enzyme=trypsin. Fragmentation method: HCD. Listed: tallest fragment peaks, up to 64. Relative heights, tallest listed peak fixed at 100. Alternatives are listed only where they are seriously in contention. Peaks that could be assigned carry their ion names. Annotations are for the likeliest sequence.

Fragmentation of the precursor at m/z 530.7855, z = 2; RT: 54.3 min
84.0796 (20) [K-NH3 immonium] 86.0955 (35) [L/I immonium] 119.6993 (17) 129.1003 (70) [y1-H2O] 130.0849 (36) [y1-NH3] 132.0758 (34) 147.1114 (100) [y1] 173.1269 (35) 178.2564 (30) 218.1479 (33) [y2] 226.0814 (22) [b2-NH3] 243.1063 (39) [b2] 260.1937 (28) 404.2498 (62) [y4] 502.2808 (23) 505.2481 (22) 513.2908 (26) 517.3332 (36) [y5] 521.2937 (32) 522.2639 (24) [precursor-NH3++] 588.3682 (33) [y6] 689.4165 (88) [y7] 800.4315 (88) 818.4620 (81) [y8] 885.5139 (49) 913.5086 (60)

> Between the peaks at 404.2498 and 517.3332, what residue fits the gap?
The two peaks differ by 113.0834; this matches leucine or isoleucine (L/I), residue mass 113.0841.

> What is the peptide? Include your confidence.
NQETAISVAK
How sure: secure
Also possible: -

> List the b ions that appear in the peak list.
b2.